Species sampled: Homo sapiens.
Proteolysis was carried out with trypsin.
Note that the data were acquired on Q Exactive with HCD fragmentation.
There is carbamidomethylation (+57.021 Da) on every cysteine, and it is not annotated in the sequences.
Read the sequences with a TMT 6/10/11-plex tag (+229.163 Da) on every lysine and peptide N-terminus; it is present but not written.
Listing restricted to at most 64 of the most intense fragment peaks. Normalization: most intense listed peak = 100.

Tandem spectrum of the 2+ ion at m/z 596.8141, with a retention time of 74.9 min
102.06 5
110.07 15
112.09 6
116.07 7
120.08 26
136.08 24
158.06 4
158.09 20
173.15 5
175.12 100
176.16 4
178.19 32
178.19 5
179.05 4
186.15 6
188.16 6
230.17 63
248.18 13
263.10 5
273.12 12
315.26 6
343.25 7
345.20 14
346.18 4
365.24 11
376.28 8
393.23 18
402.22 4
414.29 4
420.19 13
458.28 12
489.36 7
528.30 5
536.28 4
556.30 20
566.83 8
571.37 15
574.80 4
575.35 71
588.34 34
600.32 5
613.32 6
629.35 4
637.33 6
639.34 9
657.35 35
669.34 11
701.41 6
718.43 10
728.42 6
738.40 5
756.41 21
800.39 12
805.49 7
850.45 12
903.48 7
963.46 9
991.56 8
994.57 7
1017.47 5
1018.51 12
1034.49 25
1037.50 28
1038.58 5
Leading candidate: YYTVFDR (prob. 0.99)
Formula: C54[13C]4H82N11[15N]O15 | Calculated monoisotopic mass: 1191.6127 Da | Precursor mass error: +0.8 ppm | Bonds covered: 6 of 6 | Precursor neutral mass: 1191.614 Da | Order not shown by the fragments: none
Peaks accounted for:
102.06 5 ?
110.07 15 ?
112.09 6 imm(R-NH3)
116.07 7 ?
120.08 26 imm(F)
136.08 24 imm(Y)
158.06 4 ?
158.09 20 y(1)-NH3
173.15 5 ?
175.12 100 y(1)
176.16 4 ?
178.19 32 ?
178.19 5 ?
179.05 4 ?
186.15 6 ?
188.16 6 ?
230.17 63 intact tag
248.18 13 ?
263.10 5 int FD
273.12 12 y(2)-NH3
315.26 6 ?
343.25 7 ?
345.20 14 ?
346.18 4 ?
365.24 11 a(1)
376.28 8 ?
393.23 18 b(1)
402.22 4 ?
414.29 4 ?
420.19 13 y(3)-NH3
458.28 12 ?
489.36 7 ?
528.30 5 a(2)
536.28 4 y(4)
556.30 20 b(2)
566.83 8 ?
571.37 15 ?
574.80 4 ?
575.35 71 ?
588.34 34 ?
600.32 5 ?
613.32 6 ?
629.35 4 a(3)
637.33 6 y(5)
639.34 9 b(3)-H2O
657.35 35 b(3)
669.34 11 ?
701.41 6 ?
718.43 10 ?
728.42 6 a(4)
738.40 5 b(4)-H2O
756.41 21 b(4)
800.39 12 y(6)
805.49 7 ?
850.45 12 ?
903.48 7 b(5)
963.46 9 ?
991.56 8 ?
994.57 7 ?
1017.47 5 ?
1018.51 12 b(6)
1034.49 25 ?
1037.50 28 ?
1038.58 5 ?